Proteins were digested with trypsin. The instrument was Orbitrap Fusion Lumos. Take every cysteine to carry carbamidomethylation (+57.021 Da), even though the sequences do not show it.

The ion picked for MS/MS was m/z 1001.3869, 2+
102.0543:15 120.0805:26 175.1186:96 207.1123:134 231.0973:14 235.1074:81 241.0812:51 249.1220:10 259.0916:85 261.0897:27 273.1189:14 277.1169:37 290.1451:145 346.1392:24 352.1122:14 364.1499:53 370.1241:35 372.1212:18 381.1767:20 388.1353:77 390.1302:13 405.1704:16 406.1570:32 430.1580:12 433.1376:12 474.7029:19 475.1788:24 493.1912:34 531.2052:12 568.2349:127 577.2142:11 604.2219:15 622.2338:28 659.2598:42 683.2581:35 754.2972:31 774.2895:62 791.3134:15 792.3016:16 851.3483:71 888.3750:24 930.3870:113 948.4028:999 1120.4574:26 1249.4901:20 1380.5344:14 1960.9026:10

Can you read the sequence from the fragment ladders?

The 2+ precursor at m/z 1001.3869 corresponds to a neutral mass of 2000.759 Da.

y series, read from the C-terminus, beginning at water plus a proton (19.018):
y1 175.1186: +156.1008 = R
y2 290.1451: +115.0265 = D
y3 405.1704: +115.0253 = D
y4 568.2349: +163.0645 = Y
y5 683.2581: +115.0232 = D
y6 754.2972: +71.0391 = A
y7 851.3483: +97.0511 = P
y8 948.4028: +97.0545 = P
y10 1120.4574: +172.0546 = a gap that could be D + G
y11 1249.4901: +129.0327 = E
y12 1380.5344: +131.0443 = M
Final y -> MH+: 621.23 = a stretch that the mass alone does not identify

b fragments, read from the N-terminus, starting with one proton (1.007):
b2 235.1074: +234.1001 = a gap that could be A + Y, or F + S, or H + P
b3 364.1499: +129.0425 = E
b4 493.1912: +129.0413 = E
b5 622.2338: +129.0426 = E

The steps fix <234.1001>EEEME<172.0546>PPADYDDR, where a mass stands for residues that they leave open.

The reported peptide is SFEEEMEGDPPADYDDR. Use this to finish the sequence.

SF accounts for the 234.1001 gap (calc. 234.100).
GD accounts for the 172.0546 gap (calc. 172.048).
The whole peptide comes to 2000.758 Da, against 2000.759 measured.

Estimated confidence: very strong
Assigned peaks: y1 = 175.1186, y2 = 290.1451, y3 = 405.1704, y4 = 568.2349, y5 = 683.2581, y6 = 754.2972, y7 = 851.3483, y8 = 948.4028, y8^2 = 474.7029, y10 = 1120.4574, y11 = 1249.4901, y12 = 1380.5344, b2 = 235.1074, b3 = 364.1499, b4 = 493.1912, b5 = 622.2338, y2-17 = 273.1189, y8-18 = 930.3870, b3-18 = 346.1392, b4-18 = 475.1788, b5-18 = 604.2219, a2 = 207.1123, int. EE-28 = 231.0973, int. EE-18 = 241.0812, int. FE-28 = 249.1220, int. EE = 259.0916, int. EM = 261.0897, int. FE = 277.1169, int. EEE-18 = 370.1241, int. EEM-18 = 372.1212, int. DPPA = 381.1767, int. EEE = 388.1353, int. EEM = 390.1302, int. FEE = 406.1570, int. MEGD = 433.1376, E immonium = 102.0543, F immonium = 120.0805